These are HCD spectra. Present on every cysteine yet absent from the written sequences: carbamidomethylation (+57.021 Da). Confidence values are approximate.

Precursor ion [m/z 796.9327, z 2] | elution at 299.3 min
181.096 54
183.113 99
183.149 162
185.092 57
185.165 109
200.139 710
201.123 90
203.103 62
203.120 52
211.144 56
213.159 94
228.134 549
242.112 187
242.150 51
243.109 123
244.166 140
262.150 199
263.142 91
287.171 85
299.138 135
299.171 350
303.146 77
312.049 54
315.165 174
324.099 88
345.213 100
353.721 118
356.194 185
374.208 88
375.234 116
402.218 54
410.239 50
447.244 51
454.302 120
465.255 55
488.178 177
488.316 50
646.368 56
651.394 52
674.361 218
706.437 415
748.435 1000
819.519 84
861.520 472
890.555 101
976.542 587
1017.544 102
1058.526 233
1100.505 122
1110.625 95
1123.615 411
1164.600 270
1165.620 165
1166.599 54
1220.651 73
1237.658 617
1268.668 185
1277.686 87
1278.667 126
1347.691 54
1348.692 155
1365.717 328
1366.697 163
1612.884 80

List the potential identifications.
NIQNFDLPYLISR [0.99]

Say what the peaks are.
748.44 (y6) | 200.14 (a2) | 1237.66 (y10) | 976.54 (y8) | 228.13 (b2) | 861.52 (y7) | 1123.62 (y9) | 1365.72 (y11) | 674.36 (y11-H2O++) | 262.15 (y2) | 356.19 (b3) | 183.15 (int LP-CO) | 1348.69 (y11-NH3) | 243.11 (int QN) | 375.23 (y3) | 183.11 (int IS-H2O) | 201.12 (int IS) | 374.21 (int LPY) | 211.14 (int LP) | 242.15 (int IQ) | 488.32 (y4)